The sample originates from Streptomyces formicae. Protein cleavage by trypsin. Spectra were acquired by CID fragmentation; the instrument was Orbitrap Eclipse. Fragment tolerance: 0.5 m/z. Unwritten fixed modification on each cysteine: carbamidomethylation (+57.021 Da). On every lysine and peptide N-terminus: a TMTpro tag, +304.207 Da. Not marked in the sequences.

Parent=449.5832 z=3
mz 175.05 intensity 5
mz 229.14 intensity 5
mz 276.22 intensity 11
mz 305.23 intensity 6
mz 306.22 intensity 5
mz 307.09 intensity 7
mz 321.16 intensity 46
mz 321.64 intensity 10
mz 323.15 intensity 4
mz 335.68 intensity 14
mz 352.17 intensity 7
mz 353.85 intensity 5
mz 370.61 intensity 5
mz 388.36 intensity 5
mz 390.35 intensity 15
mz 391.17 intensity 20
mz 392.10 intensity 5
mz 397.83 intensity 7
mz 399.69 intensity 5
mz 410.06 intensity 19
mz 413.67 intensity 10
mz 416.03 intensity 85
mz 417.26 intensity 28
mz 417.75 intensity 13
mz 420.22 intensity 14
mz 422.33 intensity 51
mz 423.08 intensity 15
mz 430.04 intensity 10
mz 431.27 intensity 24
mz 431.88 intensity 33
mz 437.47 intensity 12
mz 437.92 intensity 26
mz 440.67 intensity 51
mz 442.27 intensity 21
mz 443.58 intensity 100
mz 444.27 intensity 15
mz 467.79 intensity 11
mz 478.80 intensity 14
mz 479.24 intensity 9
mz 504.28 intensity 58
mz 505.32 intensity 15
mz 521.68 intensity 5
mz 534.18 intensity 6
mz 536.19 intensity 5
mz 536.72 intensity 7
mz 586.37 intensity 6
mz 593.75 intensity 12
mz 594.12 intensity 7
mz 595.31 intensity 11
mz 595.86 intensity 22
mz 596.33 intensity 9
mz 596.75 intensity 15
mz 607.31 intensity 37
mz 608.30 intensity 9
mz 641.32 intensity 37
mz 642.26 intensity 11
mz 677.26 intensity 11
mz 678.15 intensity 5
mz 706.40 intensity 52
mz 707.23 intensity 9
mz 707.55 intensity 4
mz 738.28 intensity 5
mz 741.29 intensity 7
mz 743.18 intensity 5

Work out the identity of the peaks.
276.22 → y2+
321.16 → y5++
353.85 → b4++
370.61 → y6++
391.17 → y3+
422.33 → b5++
443.58 → prec-H2O+++
479.24 → b6++
504.28 → y4+
505.32 → y4+ iso1
536.19 → b7++
607.31 → b3+
608.30 → b3+ iso1
641.32 → y5+
642.26 → y5+ iso1
706.40 → b4+
707.23 → b4+ iso1

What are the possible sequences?
STNVHIDRT (confidence 0.99)